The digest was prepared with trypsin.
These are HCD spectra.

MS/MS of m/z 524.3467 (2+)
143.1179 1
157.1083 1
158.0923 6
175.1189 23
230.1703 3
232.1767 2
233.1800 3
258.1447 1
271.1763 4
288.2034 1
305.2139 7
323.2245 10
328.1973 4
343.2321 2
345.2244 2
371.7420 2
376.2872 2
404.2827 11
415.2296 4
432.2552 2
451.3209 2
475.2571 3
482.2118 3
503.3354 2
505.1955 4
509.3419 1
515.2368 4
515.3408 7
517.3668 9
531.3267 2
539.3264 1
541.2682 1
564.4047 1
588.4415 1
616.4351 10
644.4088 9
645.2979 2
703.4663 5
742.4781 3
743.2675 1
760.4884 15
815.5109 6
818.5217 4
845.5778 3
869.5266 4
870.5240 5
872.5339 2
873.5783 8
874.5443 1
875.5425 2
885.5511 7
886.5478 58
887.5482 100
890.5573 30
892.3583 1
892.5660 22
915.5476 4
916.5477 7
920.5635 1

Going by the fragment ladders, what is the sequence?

From precursor m/z 524.3467 and charge 2+, the neutral mass comes to 1046.679 Da.

y series, C-terminal end first, starting from the mass of water plus a proton (19.018):
y1 175.1189: +156.1011 = R
y2 288.2034: +113.0845 = L/I
y3 345.2244: +57.0210 = G
y4 432.2552: +87.0308 = S
y5 531.3267: +99.0715 = V
y6 644.4088: +113.0821 = L/I
MH+ minus the last y ion: 403.28 = V with the terminal +304.21

b series, N-terminal end first, starting from the mass of a proton (1.007):
b1 404.2827: +403.2754 = V with the terminal +304.21
b2 517.3668: +113.0841 = L/I
b3 616.4351: +99.0683 = V
b4 703.4663: +87.0312 = S
b5 760.4884: +57.0221 = G
b6 873.5783: +113.0899 = L/I
MH+ - H2O - last b ion: 156.10 = R

We match the spectrum to [TMTpro]-VLVSGLR, calculated mass 1046.677 Da. Note that the steps do not separate L from I.

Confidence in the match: 99%
Peaks accounted for: 157.1083: y1-H2O, 158.0923: y1-NH3, 175.1189: y1, 258.1447: int. SGL, 271.1763: y2-NH3, 288.2034: y2, 305.2139: intact tag, 328.1973: y3-NH3, 345.2244: y3, 376.2872: a1, 404.2827: b1, 415.2296: y4-NH3, 432.2552: y4, 515.3408: p-H2O++, 517.3668: b2, 531.3267: y5, 588.4415: a3, 616.4351: b3, 644.4088: y6, 703.4663: b4, 742.4781: b5-H2O, 760.4884: b5, 845.5778: a6, 873.5783: b6